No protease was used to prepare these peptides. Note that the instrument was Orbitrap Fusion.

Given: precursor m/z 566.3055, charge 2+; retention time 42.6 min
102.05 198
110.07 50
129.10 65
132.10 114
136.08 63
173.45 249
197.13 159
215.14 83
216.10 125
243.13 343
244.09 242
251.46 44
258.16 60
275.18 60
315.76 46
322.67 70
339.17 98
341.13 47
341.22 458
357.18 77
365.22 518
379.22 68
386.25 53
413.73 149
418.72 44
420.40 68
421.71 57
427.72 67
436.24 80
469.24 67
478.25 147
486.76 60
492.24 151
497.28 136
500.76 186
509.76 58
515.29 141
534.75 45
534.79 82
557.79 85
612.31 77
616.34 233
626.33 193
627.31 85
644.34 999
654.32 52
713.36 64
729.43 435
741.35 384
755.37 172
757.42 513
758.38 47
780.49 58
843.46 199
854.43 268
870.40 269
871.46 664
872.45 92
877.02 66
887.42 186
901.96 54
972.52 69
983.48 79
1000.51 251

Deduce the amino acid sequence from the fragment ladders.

Precursor record: m/z 566.3055 | charge 2+ | neutral mass 1130.596 Da.

b series from the N-terminal end, starting value H+ (1.007):
b2 258.16: +257.15 = possibly E + K, or R + T
b3 386.25: +128.09 = K
b4 515.29: +129.04 = E
b5 644.34: +129.05 = E
b6 757.42: +113.08 = L/I
b7 871.46: +114.04 = N
b8 1000.51: +129.05 = E
MH+ less water exceeds the last b ion by 113.08, corresponding to L/I

These steps get as far as <257.15>KEELNEL, leaving the gaps open. Any L could be I.

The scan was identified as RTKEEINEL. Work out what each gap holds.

RT weighs 257.149, for the gap of 257.15.
The whole peptide comes to 1130.593 Da, against 1130.596 measured.

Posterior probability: 99%
Peaks accounted for: immonium E 102.05, y1 132.10, internal-NE-CO 216.10, y2-H2O 243.13, internal-NE 244.09, b2 258.16, b5²⁺ 322.67, b6²⁺ 379.22, b3 386.25, b7-NH3²⁺ 427.72, b7²⁺ 436.24, b8-NH3²⁺ 492.24, b4-H2O 497.28, b8²⁺ 500.76, b4 515.29, precursor-NH3²⁺ 557.79, a5 616.34, b5-H2O 626.33, b5-NH3 627.31, b5 644.34, a6 729.43, b6 757.42, a7 843.46, b7-NH3 854.43, b7 871.46, b8-NH3 983.48, b8 1000.51